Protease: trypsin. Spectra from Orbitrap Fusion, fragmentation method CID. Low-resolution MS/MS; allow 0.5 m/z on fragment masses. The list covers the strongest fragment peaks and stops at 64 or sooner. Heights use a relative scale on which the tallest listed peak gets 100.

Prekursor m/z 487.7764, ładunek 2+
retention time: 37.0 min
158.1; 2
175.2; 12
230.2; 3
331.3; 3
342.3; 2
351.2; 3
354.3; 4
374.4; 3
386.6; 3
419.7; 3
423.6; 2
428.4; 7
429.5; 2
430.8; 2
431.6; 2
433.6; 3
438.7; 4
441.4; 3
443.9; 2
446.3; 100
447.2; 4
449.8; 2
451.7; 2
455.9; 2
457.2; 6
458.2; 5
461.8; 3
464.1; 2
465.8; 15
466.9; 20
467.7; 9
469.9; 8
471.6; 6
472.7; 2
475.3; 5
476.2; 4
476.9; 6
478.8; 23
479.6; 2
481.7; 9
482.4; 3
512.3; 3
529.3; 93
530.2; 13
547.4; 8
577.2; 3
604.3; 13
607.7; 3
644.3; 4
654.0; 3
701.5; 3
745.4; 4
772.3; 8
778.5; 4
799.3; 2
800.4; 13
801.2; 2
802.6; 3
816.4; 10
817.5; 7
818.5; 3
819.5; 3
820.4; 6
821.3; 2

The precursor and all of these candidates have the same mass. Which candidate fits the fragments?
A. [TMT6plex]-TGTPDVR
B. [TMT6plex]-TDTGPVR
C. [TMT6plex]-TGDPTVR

B. Match counts for b and y ions: 5 for A, 10 for B and 6 for C.

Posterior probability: 99%
Fragment matches:
175.2	y1
331.3	b1
446.3	b2
447.2	b2 M+1
478.8	parent-H2O^2+
512.3	y5-NH3
529.3	y5
530.2	y5 M+1
547.4	b3
604.3	b4
644.3	y6
701.5	b5
800.4	b6